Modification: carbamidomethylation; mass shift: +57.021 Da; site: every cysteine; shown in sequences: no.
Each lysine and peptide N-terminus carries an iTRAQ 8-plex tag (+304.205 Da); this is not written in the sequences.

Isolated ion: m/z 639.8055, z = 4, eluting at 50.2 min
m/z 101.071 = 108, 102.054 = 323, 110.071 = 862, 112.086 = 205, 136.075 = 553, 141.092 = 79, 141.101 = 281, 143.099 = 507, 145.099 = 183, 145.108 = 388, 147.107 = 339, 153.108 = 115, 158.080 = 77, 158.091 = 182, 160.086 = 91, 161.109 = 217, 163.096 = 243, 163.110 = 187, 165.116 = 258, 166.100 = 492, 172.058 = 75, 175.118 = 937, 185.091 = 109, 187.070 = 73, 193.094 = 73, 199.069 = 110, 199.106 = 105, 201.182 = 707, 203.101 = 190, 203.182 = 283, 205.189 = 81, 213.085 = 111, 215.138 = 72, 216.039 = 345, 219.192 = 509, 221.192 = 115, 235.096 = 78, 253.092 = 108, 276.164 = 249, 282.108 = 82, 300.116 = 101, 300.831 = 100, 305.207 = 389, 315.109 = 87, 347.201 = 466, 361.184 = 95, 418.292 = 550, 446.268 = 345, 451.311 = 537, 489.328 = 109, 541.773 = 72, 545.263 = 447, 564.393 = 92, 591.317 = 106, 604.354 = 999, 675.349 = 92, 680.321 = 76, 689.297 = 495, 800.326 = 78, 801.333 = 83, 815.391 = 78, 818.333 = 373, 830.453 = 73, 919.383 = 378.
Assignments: y1 +R at 175.118, y2 +T at 276.164, y3 +A at 347.201, y4 +V at 446.268, y5 +Y(ph) at 689.297, y6 +E at 818.333, y7 +T at 919.383, b1 +I at 418.292, b2 +A at 489.328, b3 +D at 604.354, b5 +PE at 830.453, b7^2 +HD at 541.773, y1-NH3 at 158.091, y6-H2O at 800.326, b10-H2O^2 at 680.321, int(DP-CO) at 185.091, int(AD) at 187.070, int(DP) at 213.085, int(LT) at 215.138, int(HD) at 253.092, immonium E at 102.054, immonium H at 110.071, immonium R-NH3 at 112.086, immonium Y at 136.075, immonium Y(ph) at 216.039, cleaved tag at 305.207
Top candidate: IADPEHDHTGFLTEY(ph)VATR
Est. probability: 99%
PTMs: phosphorylation on Y15
Theoretical neutral mass: 2555.2000 Da
Precursor error: -2.8 ppm
Intensity explained: 52%
Backbone bonds with an ion: 12 of 18
Order not fixed by the main ion series: P4-E5, H6-D7, H8-L12

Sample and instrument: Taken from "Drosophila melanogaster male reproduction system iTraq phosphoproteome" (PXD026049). Species of origin: Drosophila melanogaster. Conditions of this sample: material: male reproductive system (testis, accessory gland, ejaculatory duct, ejaculatory bulb); extract: TiO2 phosphopeptide enrichment; mixed conditions: Wolbachia wMel-infected and uninfected males, 3 replicates each. Peptides were produced with trypsin as the protease. These are HCD spectra acquired on Q Exactive HF.